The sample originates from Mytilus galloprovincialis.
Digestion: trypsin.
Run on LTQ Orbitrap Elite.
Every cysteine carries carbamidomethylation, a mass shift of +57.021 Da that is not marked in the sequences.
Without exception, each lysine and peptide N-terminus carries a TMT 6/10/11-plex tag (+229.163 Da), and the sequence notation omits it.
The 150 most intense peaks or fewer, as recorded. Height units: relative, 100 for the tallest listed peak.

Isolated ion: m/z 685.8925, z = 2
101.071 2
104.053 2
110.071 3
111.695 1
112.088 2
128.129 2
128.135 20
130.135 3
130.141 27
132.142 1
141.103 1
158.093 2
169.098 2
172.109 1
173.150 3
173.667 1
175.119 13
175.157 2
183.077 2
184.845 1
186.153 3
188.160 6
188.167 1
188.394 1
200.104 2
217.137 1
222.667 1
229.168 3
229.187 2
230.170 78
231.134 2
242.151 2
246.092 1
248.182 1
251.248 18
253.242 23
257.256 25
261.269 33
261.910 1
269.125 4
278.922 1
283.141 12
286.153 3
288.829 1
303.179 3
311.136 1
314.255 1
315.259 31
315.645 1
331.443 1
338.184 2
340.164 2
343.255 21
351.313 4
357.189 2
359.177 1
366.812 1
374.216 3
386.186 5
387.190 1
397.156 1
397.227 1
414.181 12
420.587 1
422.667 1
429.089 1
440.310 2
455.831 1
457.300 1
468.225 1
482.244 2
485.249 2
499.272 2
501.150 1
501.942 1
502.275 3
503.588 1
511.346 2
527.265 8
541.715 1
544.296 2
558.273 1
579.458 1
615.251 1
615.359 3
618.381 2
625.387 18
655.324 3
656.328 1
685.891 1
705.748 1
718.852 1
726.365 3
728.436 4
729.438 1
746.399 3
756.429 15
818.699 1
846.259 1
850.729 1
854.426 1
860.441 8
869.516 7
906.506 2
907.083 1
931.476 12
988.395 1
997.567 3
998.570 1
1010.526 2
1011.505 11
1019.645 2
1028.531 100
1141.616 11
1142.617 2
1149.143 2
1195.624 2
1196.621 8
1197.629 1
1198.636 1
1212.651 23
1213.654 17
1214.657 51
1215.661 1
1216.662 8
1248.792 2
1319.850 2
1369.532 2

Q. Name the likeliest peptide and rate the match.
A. LPANMLQAQR (99%)

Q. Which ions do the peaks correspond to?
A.
175.119,y1
303.179,y2
374.216,y3
502.275,y4
615.359,y5
746.399,y6
860.441,y7
931.476,y8
1028.531,y9
343.255,b1
440.310,b2
511.346,b3
625.387,b4
756.429,b5
869.516,b6
997.567,b7
158.093,y1-NH3
286.153,y2-NH3
357.189,y3-NH3
485.249,y4-NH3
1011.505,y9-NH3
315.259,a1
728.436,a5
685.891,p 2+
283.141,int PAN
359.177,int NML
414.181,int PANM
527.265,int PANML
655.324,int PANMLQ
101.071,Imm-Q
104.053,Imm-M
112.088,Imm-R-NH3
230.170,intact tag
128.129,reporter ion
128.135,reporter ion
130.135,reporter ion
130.141,reporter ion
656.328,int PANMLQ 13C
729.438,a5 13C
998.570,b7 13C

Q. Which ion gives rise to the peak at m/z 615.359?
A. Identity of m/z 615.359: y5 - the last 5 residues (LQAQR), charge 1+.

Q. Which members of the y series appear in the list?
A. y1, y2, y3, y4, y5, y6, y7, y8 and y9.

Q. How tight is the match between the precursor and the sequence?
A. By calculation the m/z is 685.8924, which means an error of +0.1 ppm.

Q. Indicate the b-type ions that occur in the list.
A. b1, b2, b3, b4, b5, b6 and b7.